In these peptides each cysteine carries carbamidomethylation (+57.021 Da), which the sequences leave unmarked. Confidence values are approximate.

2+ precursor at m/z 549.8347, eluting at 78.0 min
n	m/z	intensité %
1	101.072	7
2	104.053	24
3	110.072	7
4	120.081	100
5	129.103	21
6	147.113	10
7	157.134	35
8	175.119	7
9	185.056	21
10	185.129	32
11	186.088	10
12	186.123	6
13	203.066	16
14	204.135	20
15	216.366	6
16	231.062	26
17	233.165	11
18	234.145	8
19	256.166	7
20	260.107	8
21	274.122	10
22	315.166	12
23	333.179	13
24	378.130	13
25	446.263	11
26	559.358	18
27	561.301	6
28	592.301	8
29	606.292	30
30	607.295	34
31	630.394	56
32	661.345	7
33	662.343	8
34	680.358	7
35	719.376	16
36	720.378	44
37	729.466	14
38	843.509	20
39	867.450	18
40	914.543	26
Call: ALANVATVLAR [99%]
Chemical formula: C48H87N15O14; Calculated monoisotopic mass: 1097.6557 Da; Precursor mass error: -0.8 ppm; Intensity explained: 29%; Bond coverage: 6 of 10; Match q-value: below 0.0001; From protein: Nicastrin (Ncstn, P57716); Residues: 485-495; Taxon: Mus musculus; Residues the ladder does not order: A1-L2, T7-A10
Peak labels: a2 at 157.134; y1 at 175.119; b2 at 185.129; b3 at 256.166; y5 at 559.358; y6 at 630.394; y7 at 729.466; y8 at 843.509; y9 at 914.543
Looks chimeric with: DDFLCLEGK (2+, m/z 548.75): y1 at 147.113; y2 at 204.135; b2 at 231.062; y3 at 333.179; b3 at 378.130; y4 at 446.263; y5 at 606.292; y6 at 719.376

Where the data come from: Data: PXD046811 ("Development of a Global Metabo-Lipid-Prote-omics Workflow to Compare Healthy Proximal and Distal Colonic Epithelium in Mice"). Biological source: Mus musculus. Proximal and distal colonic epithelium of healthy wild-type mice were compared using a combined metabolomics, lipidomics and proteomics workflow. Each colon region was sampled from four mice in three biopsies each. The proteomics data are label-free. The protease here was trypsin. Fragmentation: HCD; instrument: Q Exactive HF-X.